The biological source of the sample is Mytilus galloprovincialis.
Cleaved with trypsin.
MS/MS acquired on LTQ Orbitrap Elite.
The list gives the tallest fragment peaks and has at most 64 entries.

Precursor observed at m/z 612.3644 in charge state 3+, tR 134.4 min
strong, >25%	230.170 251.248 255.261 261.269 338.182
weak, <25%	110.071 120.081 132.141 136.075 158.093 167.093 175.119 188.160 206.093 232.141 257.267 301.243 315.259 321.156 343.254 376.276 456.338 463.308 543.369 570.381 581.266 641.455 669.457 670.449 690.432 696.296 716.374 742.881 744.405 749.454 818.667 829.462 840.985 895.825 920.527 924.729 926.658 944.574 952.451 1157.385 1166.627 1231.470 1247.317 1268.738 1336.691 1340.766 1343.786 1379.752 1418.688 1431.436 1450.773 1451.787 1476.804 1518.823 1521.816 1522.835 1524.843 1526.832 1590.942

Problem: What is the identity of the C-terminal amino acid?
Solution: Arginine, R.

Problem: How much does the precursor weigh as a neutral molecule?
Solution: The m/z less the proton mass (1.00728), all multiplied by 3, is 1834.071 Da.

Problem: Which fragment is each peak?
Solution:
y1: 175.119
y2: 338.182
y4: 581.266
y5: 696.296
y7: 1166.627
y9: 1379.752
b1: 343.254
b2: 456.338
b3: 570.381
b9^2+: 749.454
y1-NH3: 158.093
y2-NH3: 321.156
a1: 315.259
int K[+229.1629]DQD: 716.374
Imm-Y: 136.075
tag ion: 230.170

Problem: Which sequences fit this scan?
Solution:
1. [+229.1629]-ILNVLK[+229.1629]DQDYR, 99%